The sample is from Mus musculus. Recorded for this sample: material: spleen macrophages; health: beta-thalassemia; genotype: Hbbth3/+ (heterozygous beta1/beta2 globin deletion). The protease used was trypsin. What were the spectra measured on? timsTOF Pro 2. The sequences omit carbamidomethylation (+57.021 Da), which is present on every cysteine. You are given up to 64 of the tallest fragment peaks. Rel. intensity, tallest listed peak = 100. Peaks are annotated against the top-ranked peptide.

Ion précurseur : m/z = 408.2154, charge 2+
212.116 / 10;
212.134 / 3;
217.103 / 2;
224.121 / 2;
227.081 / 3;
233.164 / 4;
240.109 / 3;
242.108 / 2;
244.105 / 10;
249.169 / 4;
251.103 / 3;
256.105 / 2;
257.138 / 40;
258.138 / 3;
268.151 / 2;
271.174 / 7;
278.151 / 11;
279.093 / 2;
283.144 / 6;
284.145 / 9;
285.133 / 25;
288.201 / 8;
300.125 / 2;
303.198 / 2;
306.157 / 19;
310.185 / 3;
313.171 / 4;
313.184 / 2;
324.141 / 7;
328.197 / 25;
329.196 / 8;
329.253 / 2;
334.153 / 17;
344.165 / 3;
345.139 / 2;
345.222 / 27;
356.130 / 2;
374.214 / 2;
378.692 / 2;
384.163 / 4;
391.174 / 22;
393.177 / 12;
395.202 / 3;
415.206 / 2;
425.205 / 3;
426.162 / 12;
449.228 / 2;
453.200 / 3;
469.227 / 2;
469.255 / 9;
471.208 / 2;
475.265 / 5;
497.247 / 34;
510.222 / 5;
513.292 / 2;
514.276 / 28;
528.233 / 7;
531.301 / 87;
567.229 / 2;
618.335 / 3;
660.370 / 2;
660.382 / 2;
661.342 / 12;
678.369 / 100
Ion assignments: 271.174 (y2-NH3), 283.144 (y5++), 288.201 (y2), 328.197 (y3-NH3), 345.222 (y3), 453.200 (b4-H2O), 471.208 (b4), 510.222 (b5-H2O), 528.233 (b5), 661.342 (y6-NH3), 678.369 (y6)
Candidates:
- HLGM[+31.9898]GLR: 0.60
- none of these: 0.40
Measured neutral mass: 814.416 Da